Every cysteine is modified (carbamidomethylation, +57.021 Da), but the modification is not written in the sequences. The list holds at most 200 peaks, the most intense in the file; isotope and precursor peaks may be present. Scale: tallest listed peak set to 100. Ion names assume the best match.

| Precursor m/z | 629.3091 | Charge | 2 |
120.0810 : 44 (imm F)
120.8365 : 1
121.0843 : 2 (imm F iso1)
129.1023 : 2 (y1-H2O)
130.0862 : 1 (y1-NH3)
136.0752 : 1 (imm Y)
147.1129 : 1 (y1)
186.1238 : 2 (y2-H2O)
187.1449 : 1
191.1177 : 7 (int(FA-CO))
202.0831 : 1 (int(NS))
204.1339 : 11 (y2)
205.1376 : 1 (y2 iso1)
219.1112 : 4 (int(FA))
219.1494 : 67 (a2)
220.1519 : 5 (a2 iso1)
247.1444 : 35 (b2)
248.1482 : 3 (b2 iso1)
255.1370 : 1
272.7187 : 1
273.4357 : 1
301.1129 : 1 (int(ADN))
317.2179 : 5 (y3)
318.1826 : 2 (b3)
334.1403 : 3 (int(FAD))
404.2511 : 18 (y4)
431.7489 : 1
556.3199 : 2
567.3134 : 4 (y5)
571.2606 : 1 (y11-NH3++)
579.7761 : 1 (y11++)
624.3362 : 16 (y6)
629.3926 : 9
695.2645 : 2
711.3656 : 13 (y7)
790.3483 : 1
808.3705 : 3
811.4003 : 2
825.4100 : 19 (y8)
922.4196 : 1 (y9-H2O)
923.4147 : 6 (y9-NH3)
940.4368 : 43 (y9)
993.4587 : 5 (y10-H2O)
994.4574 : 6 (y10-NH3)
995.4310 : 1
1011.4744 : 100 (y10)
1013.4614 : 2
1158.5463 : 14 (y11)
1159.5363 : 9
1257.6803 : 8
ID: VFADNSGYSLGK
Posterior probability: 0.99
Molecular formula: C56H84N14O19 | Calculated monoisotopic mass: 1256.6037 Da | Error: -0.1 ppm | Matched intensity: 91% | Bond coverage: 11 of 11 | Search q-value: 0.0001 | Order not fixed by the main ion series: none

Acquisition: The study's record names Spodoptera frugiperda and Trichoplusia ni. The sample: strain: High Five; material: cells; extract: tryptic peptides, high pH reversed-phase prefractionated; method: MaxQuant Andromeda peak list, HCD FTMS. Enzymatic digestion was performed using trypsin. Multiply charged fragments may be listed at their singly charged m/z, since the data were charge-deconvoluted.